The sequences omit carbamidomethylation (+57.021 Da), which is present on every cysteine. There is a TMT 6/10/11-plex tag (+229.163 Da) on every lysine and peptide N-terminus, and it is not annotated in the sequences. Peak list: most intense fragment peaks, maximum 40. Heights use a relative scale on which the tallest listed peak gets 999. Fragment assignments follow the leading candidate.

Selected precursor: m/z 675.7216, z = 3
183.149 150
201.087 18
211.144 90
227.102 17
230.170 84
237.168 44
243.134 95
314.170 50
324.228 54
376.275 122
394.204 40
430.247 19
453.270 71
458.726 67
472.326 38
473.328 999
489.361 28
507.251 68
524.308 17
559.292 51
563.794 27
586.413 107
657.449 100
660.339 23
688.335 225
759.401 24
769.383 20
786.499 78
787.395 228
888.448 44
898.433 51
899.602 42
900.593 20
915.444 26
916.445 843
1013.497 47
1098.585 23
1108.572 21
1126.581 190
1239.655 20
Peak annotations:
y2+	473.328
b6+	916.445
b5+	787.395
b4+	688.335
b8+	1126.581
internal PI-CO	183.149
y1+	376.275
y3+	586.413
y4+	657.449
internal LE	243.134
internal PI	211.144
whole tag	230.170
y5+	786.499
internal EPIL	453.270
internal PIL	324.228
b3+	559.292
b6-H2O+	898.433
internal LEA	314.170
b7+	1013.497
a6+	888.448
y2++	237.168
a4+	660.339
a8+	1098.585
b8-H2O+	1108.572
b9+	1239.655
b2+	430.247
internal AE	201.087
internal PILEA	524.308
internal EP	227.102
Interpretation: EAEEVEPILEALPK (prob. 99%)
Molecular formula: C86[13C]8H155N17[15N]2O29; Calculated monoisotopic mass: 2024.1447 Da; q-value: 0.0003; Measured neutral mass: 2024.143 Da

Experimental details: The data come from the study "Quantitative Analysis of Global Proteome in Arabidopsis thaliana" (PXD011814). Sample origin: Arabidopsis thaliana. Experimental condition: material: seedling. Digestion: trypsin. Run on Q Exactive, fragmented with HCD.